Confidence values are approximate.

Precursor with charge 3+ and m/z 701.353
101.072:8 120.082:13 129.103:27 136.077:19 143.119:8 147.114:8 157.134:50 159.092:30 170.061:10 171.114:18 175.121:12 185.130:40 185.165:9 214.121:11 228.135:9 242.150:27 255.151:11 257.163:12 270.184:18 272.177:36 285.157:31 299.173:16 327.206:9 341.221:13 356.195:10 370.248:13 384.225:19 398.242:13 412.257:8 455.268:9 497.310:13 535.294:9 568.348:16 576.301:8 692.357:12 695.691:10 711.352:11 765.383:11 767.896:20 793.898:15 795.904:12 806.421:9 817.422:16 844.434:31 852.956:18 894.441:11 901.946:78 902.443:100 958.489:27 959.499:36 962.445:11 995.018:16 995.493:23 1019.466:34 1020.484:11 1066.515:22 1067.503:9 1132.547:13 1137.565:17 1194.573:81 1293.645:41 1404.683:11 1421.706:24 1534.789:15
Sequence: WIDTWPARPTEEWMKR [0.90]
Modifications: none
Formula: C97H140N26O25S
Theoretical neutral mass: 2101.0204 Da
Share of listed intensity explained: 26%
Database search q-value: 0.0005
From protein: Universal stress protein (DEACI_0468, A0A8S0W6G9)
Taxon: Acididesulfobacillus acetoxydans
Order not fixed by the main ion series: T4-K15
Assignments:
101.072 8 none
120.082 13 none
129.103 27 none
136.077 19 none
143.119 8 none
147.114 8 none
157.134 50 none
159.092 30 imm W
170.061 10 none
171.114 18 none
175.121 12 y1
185.130 40 none
185.165 9 none
214.121 11 none
228.135 9 none
242.150 27 none
255.151 11 none
257.163 12 none
270.184 18 none
272.177 36 a2
285.157 31 none
299.173 16 none
327.206 9 none
341.221 13 none
356.195 10 none
370.248 13 none
384.225 19 none
398.242 13 none
412.257 8 none
455.268 9 none
497.310 13 none
535.294 9 none
568.348 16 none
576.301 8 none
692.357 12 y11-NH3++
695.691 10 none
711.352 11 none
765.383 11 none
767.896 20 none
793.898 15 none
795.904 12 none
806.421 9 none
817.422 16 none
844.434 31 y13++
852.956 18 none
894.441 11 none
901.946 78 y14++
902.443 100 y14++ isotope
958.489 27 y15++
959.499 36 none
962.445 11 y7-NH3
995.018 16 none
995.493 23 none
1019.466 34 none
1020.484 11 none
1066.515 22 none
1067.503 9 none
1132.547 13 none
1137.565 17 none
1194.573 81 none
1293.645 41 none
1404.683 11 none
1421.706 24 none
1534.789 15 none
Another precursor seems to contribute: LAGGVAVIQVGAATETEMKEK (3+), giving 147.114 y1 | 185.130 b2 | 242.150 b3 | 299.173 b4 | 398.242 b5 | 535.294 y4 | 568.348 b7 | 1066.515 y9 | 1137.565 y10 | 1194.573 y11 | 1293.645 y12 | 1421.706 y13 | 1534.789 y14

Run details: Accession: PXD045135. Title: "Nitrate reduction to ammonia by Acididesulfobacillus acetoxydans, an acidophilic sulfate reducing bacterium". This one is from Acididesulfobacillus acetoxydans. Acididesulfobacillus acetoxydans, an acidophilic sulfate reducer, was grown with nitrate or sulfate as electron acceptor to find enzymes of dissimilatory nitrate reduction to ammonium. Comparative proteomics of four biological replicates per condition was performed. Recorded for this sample: strain: DSM 29876; material: cells; medium: anoxic basal medium with glycerol and yeast extract; time: mid-exponential phase; treatment: sulfate as electron acceptor (20 mM sulfate). Proteins were proteolysed with trypsin. How were the spectra acquired? On Orbitrap Exploris 480, using HCD.